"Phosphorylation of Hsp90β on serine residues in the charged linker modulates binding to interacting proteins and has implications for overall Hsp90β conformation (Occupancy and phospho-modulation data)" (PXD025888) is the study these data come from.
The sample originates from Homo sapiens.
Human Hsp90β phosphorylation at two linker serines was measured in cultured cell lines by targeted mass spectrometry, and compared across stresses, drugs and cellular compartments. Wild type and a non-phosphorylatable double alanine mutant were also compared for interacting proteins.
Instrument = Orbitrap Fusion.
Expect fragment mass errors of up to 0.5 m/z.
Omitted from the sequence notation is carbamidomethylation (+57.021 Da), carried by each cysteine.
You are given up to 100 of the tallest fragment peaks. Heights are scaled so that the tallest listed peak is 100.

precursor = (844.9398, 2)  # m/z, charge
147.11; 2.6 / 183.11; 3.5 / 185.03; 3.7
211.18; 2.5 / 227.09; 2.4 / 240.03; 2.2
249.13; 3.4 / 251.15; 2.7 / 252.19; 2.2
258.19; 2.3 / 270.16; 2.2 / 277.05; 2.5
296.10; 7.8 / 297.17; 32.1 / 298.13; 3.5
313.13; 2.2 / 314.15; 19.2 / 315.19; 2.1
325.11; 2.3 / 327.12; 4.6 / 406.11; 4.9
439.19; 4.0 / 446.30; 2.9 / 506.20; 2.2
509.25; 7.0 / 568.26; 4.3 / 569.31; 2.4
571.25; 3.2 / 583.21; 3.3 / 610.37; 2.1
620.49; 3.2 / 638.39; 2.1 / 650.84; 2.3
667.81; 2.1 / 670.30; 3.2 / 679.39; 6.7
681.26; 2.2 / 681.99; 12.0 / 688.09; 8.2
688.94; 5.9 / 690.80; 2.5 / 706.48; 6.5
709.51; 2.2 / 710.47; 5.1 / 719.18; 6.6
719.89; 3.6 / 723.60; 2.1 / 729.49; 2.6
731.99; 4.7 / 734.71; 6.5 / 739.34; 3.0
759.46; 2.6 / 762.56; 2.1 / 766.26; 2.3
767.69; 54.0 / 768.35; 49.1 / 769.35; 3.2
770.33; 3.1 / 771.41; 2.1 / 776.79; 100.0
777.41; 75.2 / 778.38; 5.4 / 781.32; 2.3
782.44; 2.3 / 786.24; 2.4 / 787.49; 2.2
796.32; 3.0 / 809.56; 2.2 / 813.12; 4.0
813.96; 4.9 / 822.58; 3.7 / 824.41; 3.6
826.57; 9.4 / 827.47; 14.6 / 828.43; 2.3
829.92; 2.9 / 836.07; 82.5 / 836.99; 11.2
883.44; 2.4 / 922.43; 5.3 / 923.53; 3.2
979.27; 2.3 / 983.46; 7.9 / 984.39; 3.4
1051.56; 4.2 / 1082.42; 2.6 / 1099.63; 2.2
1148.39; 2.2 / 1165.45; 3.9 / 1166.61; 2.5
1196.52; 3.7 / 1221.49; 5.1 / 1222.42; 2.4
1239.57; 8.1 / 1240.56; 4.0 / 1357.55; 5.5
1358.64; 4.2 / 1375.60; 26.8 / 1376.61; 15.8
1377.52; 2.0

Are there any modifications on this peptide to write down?
Yes. Modification entry: a heavy SILAC label on R2, a heavy SILAC label on R11 and a heavy SILAC label on K14.

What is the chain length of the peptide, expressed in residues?
Residues: 14.

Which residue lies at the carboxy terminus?
Lysine, K.

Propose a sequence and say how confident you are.
FR(+10)PLNESEVNR(+10)GDK(+8) [0.99]

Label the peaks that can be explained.
y(2) = 270.16, b(2)-H2O = 296.10, b(2)-NH3 = 297.17, b(2) = 314.15, y(3) = 327.12, b(4)-H2O = 506.20, a(5) = 610.37, b(5) = 638.39, b(11)++ = 681.99, y(12)++ or y(6)-H2O = 688.09, y(6) = 706.48, a(6) = 739.34, b(13)++ = 768.35, a(7) = 826.57, p-H2O++ = 836.07, y(8) = 922.43, y(8) isotope = 923.53, b(8) = 983.46, b(8) isotope = 984.39, y(9) = 1051.56, b(9) = 1082.42, y(10) = 1165.45, y(10) isotope = 1166.61, b(10) = 1196.52, y(12) = 1375.60, y(12) isotope = 1376.61

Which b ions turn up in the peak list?
b2, b5, b8, b9, b10, b11 and b13.